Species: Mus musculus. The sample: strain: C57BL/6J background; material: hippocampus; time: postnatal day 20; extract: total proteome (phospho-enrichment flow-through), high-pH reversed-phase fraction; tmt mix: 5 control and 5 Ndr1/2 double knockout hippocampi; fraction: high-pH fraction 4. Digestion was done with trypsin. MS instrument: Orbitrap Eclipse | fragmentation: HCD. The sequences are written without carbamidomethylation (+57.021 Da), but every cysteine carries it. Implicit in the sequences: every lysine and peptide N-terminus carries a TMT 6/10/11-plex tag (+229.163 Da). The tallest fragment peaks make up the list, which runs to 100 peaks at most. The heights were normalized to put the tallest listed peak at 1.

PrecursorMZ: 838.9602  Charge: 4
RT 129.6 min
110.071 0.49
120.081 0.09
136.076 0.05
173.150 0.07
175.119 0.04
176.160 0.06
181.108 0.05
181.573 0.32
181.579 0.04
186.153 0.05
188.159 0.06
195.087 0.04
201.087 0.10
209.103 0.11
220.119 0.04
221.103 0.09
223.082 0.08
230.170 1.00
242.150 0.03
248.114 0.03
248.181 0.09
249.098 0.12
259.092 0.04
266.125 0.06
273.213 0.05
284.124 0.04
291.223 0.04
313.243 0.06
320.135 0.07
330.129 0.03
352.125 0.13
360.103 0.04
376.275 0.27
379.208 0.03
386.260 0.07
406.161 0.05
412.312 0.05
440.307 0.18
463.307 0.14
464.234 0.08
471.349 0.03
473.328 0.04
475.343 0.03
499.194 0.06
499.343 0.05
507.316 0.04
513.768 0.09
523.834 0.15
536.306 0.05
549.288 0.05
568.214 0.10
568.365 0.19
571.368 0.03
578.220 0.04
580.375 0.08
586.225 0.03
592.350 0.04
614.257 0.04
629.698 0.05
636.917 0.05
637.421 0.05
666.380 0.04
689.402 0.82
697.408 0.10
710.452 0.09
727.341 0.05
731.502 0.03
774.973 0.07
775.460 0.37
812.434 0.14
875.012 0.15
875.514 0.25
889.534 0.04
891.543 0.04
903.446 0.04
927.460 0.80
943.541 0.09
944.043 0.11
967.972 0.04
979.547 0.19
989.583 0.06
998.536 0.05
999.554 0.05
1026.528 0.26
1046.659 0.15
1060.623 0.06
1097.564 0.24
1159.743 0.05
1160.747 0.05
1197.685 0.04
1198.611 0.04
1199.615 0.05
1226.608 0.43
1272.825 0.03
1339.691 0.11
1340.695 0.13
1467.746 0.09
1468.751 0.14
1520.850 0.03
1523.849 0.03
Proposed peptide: PLQEDDVAEIQHAEEFLIKPESK (99%)
Modified residues: only the fixed ones
Chemical formula: C142[13C]12H245N32[15N]3O47
Precursor mass error: -1.6 ppm
Intensity explained: 69%
Source protein: H/ACA ribonucleoprotein complex subunit DKC1 (Dkc1, Q9ESX5)
Residues: 21-43
Organism: Mus musculus
Observed mass: 3351.812 Da
Fragment matches: imm. H 110.071 | imm. F 120.081 | int. HA-CO 181.108 | int. AE 201.087 | int. HA 209.103 | tag ion 230.170 | int. LQ 242.150 | int. EE 259.092 | int. QH 266.125 | int. DDV 330.129 | int. EDD 360.103 | y1 376.275 | int. IQH 379.208 | int. EEF 406.161 | a2 412.312 | b2 440.307 | y2 463.307 | int. IK 471.349 | y5²⁺ 523.834 | b3 568.365 | y6-H2O²⁺ 571.368 | y6²⁺ 580.375 | y3 592.350 | y7²⁺ 636.917 | y7²⁺ iso1 637.421 | y4 689.402 | b4 697.408 | y8²⁺ 710.452 | int. FLIK 731.502 | y9²⁺ 774.973 | b5 812.434 | y11²⁺ 875.012 | y11²⁺ iso1 875.514 | b6 927.460 | y12²⁺ 943.541 | y12²⁺ iso1 944.043 | a7 998.536 | b7 1026.528 | y5 1046.659 | b8 1097.564 | y6 1159.743 | y6 iso1 1160.747 | a9 1198.611 | a9 iso1 1199.615 | b9 1226.608 | y7 1272.825 | b10 1339.691 | b10 iso1 1340.695 | b11 1467.746 | b11 iso1 1468.751